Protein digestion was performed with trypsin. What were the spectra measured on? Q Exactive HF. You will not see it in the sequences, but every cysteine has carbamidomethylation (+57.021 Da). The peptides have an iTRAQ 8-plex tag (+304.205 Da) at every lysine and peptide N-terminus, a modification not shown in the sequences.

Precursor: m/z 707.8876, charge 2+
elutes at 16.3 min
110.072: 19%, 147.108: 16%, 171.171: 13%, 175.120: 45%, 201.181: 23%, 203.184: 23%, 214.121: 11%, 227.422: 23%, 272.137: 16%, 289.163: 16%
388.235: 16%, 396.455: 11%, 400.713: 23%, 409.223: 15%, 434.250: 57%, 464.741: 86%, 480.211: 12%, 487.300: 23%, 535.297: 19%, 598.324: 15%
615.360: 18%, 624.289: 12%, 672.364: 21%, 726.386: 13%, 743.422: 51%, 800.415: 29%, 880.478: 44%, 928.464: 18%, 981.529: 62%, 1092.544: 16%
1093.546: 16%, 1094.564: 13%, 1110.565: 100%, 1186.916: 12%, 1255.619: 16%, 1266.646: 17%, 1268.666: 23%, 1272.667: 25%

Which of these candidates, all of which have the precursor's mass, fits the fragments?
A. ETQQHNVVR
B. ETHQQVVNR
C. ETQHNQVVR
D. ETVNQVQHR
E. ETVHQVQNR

Result: B, ETHQQVVNR.

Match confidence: 0.99
Peaks accounted for: {"H immonium": 110.072, "y1": 175.120, "internal-VN": 214.121, "y2-NH3": 272.137, "y2": 289.163, "y3": 388.235, "b4²⁺": 400.713, "b1": 434.250, "b5²⁺": 464.741, "y4": 487.300, "b2": 535.297, "y5-NH3": 598.324, "y5": 615.360, "b3": 672.364, "y6-NH3": 726.386, "y6": 743.422, "b4": 800.415, "y7": 880.478, "b5": 928.464, "y8": 981.529}